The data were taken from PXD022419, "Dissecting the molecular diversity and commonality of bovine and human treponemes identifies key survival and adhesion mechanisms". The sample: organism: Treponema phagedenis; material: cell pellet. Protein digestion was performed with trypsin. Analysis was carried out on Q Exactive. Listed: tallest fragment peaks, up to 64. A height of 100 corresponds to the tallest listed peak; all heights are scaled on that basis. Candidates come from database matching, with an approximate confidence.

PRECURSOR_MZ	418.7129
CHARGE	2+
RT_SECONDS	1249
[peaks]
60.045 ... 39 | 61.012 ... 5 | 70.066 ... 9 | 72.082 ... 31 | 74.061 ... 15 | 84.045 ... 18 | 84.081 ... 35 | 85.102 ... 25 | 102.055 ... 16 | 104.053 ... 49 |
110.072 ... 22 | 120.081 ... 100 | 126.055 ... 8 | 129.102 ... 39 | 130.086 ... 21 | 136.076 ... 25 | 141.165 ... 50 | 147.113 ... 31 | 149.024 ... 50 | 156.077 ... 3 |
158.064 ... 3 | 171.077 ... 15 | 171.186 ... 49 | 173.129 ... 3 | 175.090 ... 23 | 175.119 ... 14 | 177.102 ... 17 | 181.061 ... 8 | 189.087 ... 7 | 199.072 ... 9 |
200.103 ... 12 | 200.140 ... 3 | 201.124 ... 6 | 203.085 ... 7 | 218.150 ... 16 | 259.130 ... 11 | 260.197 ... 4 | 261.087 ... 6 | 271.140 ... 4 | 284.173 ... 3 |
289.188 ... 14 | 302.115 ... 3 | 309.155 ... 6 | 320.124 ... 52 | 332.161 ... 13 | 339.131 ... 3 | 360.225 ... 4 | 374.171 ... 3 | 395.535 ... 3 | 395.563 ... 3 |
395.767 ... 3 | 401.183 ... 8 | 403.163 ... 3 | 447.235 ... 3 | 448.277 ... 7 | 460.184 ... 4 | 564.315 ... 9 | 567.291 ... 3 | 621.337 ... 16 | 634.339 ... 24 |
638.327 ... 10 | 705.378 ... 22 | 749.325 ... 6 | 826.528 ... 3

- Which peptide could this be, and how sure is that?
  1. TVM[Oxidation]EAAAK (confident, 99%)

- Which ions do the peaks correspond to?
  imm V (72.082); a1 (74.061); imm E-H2O (84.045); imm K-NH3 (84.081); imm E (102.055); imm M (104.053); y1-H2O (129.102); y1-NH3 (130.086); y1 (147.113); a2 (173.129); y2-H2O (200.140); b2 (201.124); y2 (218.150); y3 (289.188); y4 (360.225)

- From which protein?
  Aldehyde dehydrogenase (ywdH, A0A0B7GU60, Treponema phagedenis), residues 196 to 203.